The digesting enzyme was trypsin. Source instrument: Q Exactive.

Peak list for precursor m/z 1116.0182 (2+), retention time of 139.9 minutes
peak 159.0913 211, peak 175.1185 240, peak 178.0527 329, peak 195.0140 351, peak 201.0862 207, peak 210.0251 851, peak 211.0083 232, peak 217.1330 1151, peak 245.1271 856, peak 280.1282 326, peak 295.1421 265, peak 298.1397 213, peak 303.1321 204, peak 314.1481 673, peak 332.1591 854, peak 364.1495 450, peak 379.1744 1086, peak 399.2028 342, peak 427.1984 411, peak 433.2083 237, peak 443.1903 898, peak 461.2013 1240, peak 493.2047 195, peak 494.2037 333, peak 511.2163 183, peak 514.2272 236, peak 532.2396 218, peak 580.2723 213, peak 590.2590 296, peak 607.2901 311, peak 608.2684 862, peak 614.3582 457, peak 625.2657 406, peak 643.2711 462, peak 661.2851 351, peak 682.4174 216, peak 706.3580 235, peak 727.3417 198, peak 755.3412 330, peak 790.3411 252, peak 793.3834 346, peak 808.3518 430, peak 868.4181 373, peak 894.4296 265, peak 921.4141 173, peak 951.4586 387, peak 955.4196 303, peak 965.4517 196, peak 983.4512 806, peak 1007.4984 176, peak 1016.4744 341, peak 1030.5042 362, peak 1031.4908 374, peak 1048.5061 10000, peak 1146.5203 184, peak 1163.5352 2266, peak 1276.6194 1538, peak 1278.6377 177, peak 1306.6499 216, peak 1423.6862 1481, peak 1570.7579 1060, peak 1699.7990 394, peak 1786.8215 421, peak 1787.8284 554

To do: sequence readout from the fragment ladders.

The precursor's neutral mass is 2230.022 Da, given m/z 1116.0182 and charge 2+.

y series, read from the C-terminus, beginning at water plus a proton (19.018):
y1 175.1185: +156.1007 = R
y3 379.1744: +204.0559 = a gap that fits G + M(+15.99) (order open)
y4 494.2037: +115.0293 = D
y5 607.2901: +113.0864 = L/I
y6 706.3580: +99.0679 = V
y7 793.3834: +87.0254 = S
y8 894.4296: +101.0462 = T
y9 951.4586: +57.0290 = G
y10 1048.5061: +97.0475 = P
y11 1163.5352: +115.0291 = D
y12 1276.6194: +113.0842 = L/I
y13 1423.6862: +147.0668 = F
y14 1570.7579: +147.0717 = F
y15 1699.7990: +129.0411 = E
y16 1786.8215: +87.0225 = S
MH+ minus the last y ion: 444.21 = a gap (residues unknown)

b fragments, read from the N-terminus, starting with one proton (1.007):
b2 201.0862: +200.0789 = a gap that fits A + E (order open)
b3 298.1397: +97.0535 = P
b5 532.2396: +234.0999 = a gap that fits A + Y, or F + S, or H + P (order open)
b6 661.2851: +129.0455 = E
b7 808.3518: +147.0667 = F
b8 955.4196: +147.0678 = F

The complement of y 1786.8215 lies 147.08 from b 298.1397: F

So far the sequence reads [gap 200.0789]PFSEFFLDPGTSVLD[gap 204.0559]R, with masses in place of the unread parts. I and L are not distinguished.

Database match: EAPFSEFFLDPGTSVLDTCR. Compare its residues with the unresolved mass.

EA weighs 200.080, for the gap of 200.0789.
TC weighs 204.057, for the gap of 204.0559.
The peptide's calculated mass is 2230.025 Da.

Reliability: 0.99
Explained peaks:
175.1185  y1+
201.0862  b2+
217.1330  internal PF-CO
245.1271  internal PF
280.1282  b3-H2O+
295.1421  internal FF
298.1397  b3+
314.1481  internal PFS-H2O
332.1591  internal PFS
364.1495  internal FSE
379.1744  y3+
427.1984  b4-H2O+
461.2013  internal PFSE
494.2037  y4+
511.2163  internal FSEF
514.2272  b5-H2O+
532.2396  b5+
590.2590  y5-NH3+
607.2901  y5+
608.2684  internal PFSEF
643.2711  b6-H2O+
661.2851  b6+
706.3580  y6+
755.3412  internal PFSEFF
790.3411  b7-H2O+
793.3834  y7+
808.3518  b7+
894.4296  y8+
951.4586  y9+
955.4196  b8+
1030.5042  y10-H2O+
1031.4908  y10-NH3+
1048.5061  y10+
1146.5203  y11-NH3+
1163.5352  y11+
1276.6194  y12+
1423.6862  y13+
1570.7579  y14+
1699.7990  y15+
1786.8215  y16+
1787.8284  y16+ isotope